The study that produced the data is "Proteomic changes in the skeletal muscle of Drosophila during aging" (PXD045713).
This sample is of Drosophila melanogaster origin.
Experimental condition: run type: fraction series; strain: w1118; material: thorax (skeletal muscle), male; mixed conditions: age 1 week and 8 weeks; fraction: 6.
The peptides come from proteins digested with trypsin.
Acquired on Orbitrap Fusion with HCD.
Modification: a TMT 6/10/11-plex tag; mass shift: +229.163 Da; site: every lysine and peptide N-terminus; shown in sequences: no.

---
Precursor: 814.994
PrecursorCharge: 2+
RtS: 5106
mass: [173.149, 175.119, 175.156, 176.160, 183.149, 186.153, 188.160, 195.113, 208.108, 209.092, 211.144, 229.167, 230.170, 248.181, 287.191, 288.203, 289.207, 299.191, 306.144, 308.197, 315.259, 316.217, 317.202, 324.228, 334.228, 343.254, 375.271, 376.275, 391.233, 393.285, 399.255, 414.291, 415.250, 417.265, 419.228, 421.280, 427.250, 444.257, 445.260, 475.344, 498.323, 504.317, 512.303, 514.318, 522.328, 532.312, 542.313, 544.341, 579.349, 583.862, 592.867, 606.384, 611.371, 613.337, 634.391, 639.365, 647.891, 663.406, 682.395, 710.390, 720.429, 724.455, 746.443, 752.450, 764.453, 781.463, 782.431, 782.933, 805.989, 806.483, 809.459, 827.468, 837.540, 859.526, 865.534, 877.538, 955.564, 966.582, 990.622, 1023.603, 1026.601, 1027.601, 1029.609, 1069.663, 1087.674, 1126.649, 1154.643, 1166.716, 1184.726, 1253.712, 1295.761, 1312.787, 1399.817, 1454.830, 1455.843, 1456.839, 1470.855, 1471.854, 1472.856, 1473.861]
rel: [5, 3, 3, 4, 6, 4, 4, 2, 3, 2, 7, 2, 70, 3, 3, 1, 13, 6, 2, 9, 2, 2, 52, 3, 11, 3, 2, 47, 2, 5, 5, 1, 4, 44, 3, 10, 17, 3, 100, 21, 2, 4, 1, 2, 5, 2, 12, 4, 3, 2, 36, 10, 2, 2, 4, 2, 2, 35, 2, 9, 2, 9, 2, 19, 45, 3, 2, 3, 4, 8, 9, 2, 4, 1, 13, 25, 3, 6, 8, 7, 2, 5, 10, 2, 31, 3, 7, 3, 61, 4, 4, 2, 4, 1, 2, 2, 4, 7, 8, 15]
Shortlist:
- SQPPLLTGMVK, 99%
Modified residues: only the fixed ones | Explained intensity: 80% | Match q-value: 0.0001
Peak identities:
- 183.149: internal-PL-CO
- 195.113: internal-PP
- 211.144: internal-PL
- 230.170: intact tag
- 289.207: a1
- 308.197: internal-PPL
- 317.202: b1
- 324.228: internal-PLL
- 376.275: y1
- 417.265: a2
- 421.280: internal-PPLL
- 427.250: b2-H2O
- 445.260: b2
- 475.344: y2
- 514.318: a3
- 522.328: internal-PPLLT
- 542.313: b3
- 544.341: y8 2+
- 579.349: internal-PPLLTG
- 583.862: y9-H2O 2+
- 592.867: y9 2+
- 606.384: y3
- 611.371: a4
- 613.337: internal-PLLTGM
- 639.365: b4
- 647.891: y10-H2O 2+
- 663.406: y4
- 724.455: a5
- 746.443: y5-H2O
- 752.450: b5
- 764.453: y5
- 805.989: parent-H2O 2+
- 806.483: parent-NH3 2+
- 837.540: a6
- 859.526: y6-H2O
- 865.534: b6
- 877.538: y6
- 966.582: b7
- 990.622: y7
- 1023.603: b8
- 1069.663: y8-H2O
- 1087.674: y8
- 1126.649: a9
- 1154.643: b9
- 1166.716: y9-H2O
- 1184.726: y9
- 1253.712: b10
- 1295.761: y10-NH3
- 1312.787: y10